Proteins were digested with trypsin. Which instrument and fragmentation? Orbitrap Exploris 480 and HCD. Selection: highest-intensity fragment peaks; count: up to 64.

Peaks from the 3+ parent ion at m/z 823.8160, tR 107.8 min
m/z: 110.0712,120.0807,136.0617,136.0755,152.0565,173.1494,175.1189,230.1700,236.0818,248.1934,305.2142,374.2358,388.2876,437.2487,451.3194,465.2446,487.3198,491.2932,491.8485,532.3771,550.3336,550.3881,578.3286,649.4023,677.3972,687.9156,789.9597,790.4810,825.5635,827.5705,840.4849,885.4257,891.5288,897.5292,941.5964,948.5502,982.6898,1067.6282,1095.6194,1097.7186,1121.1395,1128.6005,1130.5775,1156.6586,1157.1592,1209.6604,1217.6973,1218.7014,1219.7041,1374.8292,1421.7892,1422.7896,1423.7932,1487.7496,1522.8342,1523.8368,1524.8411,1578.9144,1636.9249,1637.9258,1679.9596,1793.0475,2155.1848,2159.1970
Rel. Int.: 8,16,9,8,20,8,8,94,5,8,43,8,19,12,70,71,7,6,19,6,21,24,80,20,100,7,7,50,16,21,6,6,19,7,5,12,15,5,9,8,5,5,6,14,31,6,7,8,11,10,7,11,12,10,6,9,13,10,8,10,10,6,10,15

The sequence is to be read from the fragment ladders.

Precursor m/z 823.8160, charge 3+, neutral mass 2468.426 Da.

y-ion series, C-terminus onward, starting at 19.018 (water plus a proton):
y1 451.3194: +432.3016 = K(+304.21)
y2 550.3881: +99.0687 = V
y3 982.6898: +432.3017 = K(+304.21)
y4 1097.7186: +115.0288 = D
y ion 1374.8292: +277.1106 = perhaps N + Y (order unknown)
y ion 1578.9144: +204.0852 = perhaps F + G (order unknown)
y ion 1679.9596: +101.0452 = T
y ion 1793.0475: +113.0879 = L/I
Delta mass, final y ion to intact peptide (MH+): 676.39 = a stretch that the mass alone does not identify

Here is the b series, read from the N-terminus and starting from a proton (1.007):
b1 465.2446: +464.2373 = C(+57.02) with the terminal +304.21
b2 578.3286: +113.0840 = L/I
b3 677.3972: +99.0686 = V
b4 790.4810: +113.0838 = L/I
b5 891.5288: +101.0478 = T
b6 948.5502: +57.0214 = G
b7 1095.6194: +147.0692 = F
b ion 1209.6604: +114.0410 = possibly N, or G + G
b ion 1487.7496: +278.0892 = perhaps D + Y, or F + M, or M + M(+15.99) (order unknown)
Step from the last b ion to MH+ less water: 963.67 = a stretch that the mass alone does not identify

From b 1209.6604, y 1097.7186 and the neutral mass: 163.06 = Y

Partial sequence: (tmtpro)-C(cam)LVLTGF[114.0410]YDK(tmtpro)VK(tmtpro). Leu and Ile weigh the same, so both are written L.

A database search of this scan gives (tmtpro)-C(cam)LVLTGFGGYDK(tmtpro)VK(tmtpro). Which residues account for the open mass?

The gap of 114.0410 is GG, calculated 114.043.
Whole peptide: calculated 2468.428 Da, measured 2468.426.

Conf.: 0.99
Peak labels:
| m/z | ion |
|---|---|
| 120.08 | immonium F |
| 136.08 | immonium Y |
| 305.21 | whole tag |
| 437.25 | a1+ |
| 451.32 | y1+ |
| 465.24 | b1+ |
| 491.85 | y3++ |
| 532.38 | y2-H2O+ |
| 550.33 | a2+ |
| 550.39 | y2+ |
| 578.33 | b2+ |
| 649.40 | a3+ |
| 677.40 | b3+ |
| 687.92 | y7++ |
| 789.96 | y9++ |
| 790.48 | b4+ |
| 840.48 | y10++ |
| 891.53 | b5+ |
| 948.55 | b6+ |
| 982.69 | y3+ |
| 1067.63 | a7+ |
| 1095.62 | b7+ |
| 1097.72 | y4+ |
| 1209.66 | b9+ |
| 1374.83 | y7+ |
| 1487.75 | b11+ |
| 1578.91 | y9+ |
| 1679.96 | y10+ |
| 1793.05 | y11+ |